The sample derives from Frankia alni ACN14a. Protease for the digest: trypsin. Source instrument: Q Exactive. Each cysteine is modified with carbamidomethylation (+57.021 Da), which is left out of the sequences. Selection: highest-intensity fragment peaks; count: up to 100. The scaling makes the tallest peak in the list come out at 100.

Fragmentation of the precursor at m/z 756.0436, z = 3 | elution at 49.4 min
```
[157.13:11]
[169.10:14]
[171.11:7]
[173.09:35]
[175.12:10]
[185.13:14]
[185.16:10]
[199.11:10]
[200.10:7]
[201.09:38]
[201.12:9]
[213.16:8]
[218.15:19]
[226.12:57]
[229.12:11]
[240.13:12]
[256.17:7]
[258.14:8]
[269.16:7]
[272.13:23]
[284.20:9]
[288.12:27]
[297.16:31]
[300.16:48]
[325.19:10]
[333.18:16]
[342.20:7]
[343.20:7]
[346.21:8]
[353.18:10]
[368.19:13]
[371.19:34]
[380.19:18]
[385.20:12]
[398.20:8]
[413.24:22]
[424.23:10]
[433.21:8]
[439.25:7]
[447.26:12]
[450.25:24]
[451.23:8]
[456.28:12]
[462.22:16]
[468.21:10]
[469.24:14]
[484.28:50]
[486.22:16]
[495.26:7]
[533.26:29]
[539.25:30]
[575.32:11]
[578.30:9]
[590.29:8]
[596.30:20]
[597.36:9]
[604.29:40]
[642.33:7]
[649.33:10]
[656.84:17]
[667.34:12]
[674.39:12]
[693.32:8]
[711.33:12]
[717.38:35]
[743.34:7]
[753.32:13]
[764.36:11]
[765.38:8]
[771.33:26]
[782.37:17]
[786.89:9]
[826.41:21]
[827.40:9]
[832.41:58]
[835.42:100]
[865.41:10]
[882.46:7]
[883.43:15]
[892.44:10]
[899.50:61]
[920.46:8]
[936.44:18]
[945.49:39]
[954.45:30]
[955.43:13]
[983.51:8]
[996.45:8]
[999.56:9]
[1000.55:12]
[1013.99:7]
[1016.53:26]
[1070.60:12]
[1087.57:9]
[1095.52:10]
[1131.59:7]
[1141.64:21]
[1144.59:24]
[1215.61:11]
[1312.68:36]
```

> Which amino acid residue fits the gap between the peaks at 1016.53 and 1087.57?
The separation is 71.04, consistent with alanine (A) at residue mass 71.04.

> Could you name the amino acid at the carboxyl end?
K, that is, lysine.

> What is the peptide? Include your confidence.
{"TADPTPQATAPAGAALDLAAEDAK": "high"}

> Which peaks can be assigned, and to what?
173.09 [b2]; 200.10 [internal-AGA]; 201.12 [y2-NH3]; 218.15 [y2]; 226.12 [internal-PAG]; 240.13 [internal-APA]; 256.17 [internal-AAL]; 272.13 [internal-AAE]; 288.12 [b3]; 297.16 [internal-PQA]; 333.18 [y3]; 342.20 [internal-LDL]; 368.19 [internal-PAGAA]; 371.19 [internal-AALD]; 398.20 [internal-TPQA]; 462.22 [y4]; 468.21 [b5-H2O]; 469.24 [internal-PQATA]; 486.22 [b5]; 495.26 [internal-PTPQA]; 533.26 [y5]; 596.30 [internal-PTPQAT]; 604.29 [y6]; 656.84 [y14²⁺]; 693.32 [b7-H2O]; 711.33 [b7]; 717.38 [y7]; 764.36 [b8-H2O]; 782.37 [b8]; 832.41 [y8]; 865.41 [b9-H2O]; 936.44 [b10-H2O]; 945.49 [y9]; 954.45 [b10]; 1016.53 [y10]; 1087.57 [y11]; 1144.59 [y12]; 1215.61 [y13]; 1312.68 [y14]
Probably co-isolated: AEVIAIPPGTADMTPQVQTAQK (3+, m/z 756.06): 201.09 [b2]; 300.16 [b3]; 346.21 [y3]; 413.24 [b4]; 447.26 [y4]; 484.28 [b5]; 575.32 [y5]; 597.36 [b6]; 899.50 [y8]; 1000.55 [y9]; 1131.59 [y10]